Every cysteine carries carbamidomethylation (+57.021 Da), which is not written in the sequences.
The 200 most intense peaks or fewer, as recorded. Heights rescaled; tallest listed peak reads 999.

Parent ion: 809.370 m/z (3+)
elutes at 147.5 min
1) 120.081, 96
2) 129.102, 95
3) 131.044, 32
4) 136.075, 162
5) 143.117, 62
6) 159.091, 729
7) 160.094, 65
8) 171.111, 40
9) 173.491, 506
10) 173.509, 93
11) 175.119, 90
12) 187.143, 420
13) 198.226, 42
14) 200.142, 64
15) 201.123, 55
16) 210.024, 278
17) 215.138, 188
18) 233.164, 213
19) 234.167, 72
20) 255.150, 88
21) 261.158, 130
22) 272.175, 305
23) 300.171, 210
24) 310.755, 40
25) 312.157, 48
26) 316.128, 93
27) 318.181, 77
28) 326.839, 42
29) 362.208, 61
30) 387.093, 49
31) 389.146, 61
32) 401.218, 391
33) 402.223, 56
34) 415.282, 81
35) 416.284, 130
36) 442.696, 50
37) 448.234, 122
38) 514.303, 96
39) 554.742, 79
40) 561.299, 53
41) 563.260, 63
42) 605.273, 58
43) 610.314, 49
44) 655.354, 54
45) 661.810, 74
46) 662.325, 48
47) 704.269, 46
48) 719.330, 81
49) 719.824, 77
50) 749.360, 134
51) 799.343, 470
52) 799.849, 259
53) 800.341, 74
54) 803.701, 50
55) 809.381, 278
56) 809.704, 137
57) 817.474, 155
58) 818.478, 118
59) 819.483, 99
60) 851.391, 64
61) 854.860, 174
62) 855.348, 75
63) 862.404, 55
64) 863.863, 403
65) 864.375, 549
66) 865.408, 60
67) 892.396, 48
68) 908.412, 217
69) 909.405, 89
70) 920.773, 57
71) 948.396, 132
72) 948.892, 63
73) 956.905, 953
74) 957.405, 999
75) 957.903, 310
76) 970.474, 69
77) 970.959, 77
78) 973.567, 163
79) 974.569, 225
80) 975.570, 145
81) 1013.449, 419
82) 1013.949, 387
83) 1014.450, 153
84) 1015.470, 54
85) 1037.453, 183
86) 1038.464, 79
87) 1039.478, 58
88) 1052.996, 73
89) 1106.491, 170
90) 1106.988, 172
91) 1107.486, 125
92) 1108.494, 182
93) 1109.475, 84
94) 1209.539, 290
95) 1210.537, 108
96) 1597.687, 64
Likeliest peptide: TLWLWECDITAEGCKDLCR (near certain)
Modified residues: only the fixed ones; Intensity explained: 62%; Bonds covered: 15 of 18; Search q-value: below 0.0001; Source protein: Ribonuclease inhibitor (Rnh1, Q91VI7); Residues: 255-273; Taxon: Mus musculus; Stretches of unproven order: T1-L2, C14-K15, L17-C18
Ions assigned:
175.119	y1
448.234	y3
563.260	y4
851.391	y6
908.412	y7
1037.453	y8
1108.494	y9
554.742	y9^2
1209.539	y10
605.273	y10^2
661.810	y11^2
719.330	y12^2
1597.687	y13
799.343	y13^2
863.863	y14^2
956.905	y15^2
1013.449	y16^2
1106.491	y17^2
215.138	b2
401.218	b3
514.303	b4
854.860	y14-H2O^2
855.348	y14-NH3^2
948.396	y15-NH3^2
187.143	a2
803.701	p-NH3^3
272.175	internal-LW-CO
300.171	internal-LW
316.128	internal-WE
159.091	W immonium
160.094	W immonium+i
402.223	b3+i
799.849	y13^2+i
948.892	y15-NH3^2+i
957.405	y15^2+i
957.903	y15^2+2i
1013.949	y16^2+i
1014.450	y16^2+2i
1038.464	y8+i
1106.988	y17^2+i
1107.486	y17^2+2i
1210.537	y10+i

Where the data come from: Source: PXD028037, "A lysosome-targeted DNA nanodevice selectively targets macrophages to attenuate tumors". Sample species: Mus musculus. Peptides were generated by digestion with trypsin. Instrument and fragmentation method: Orbitrap Fusion Lumos, HCD.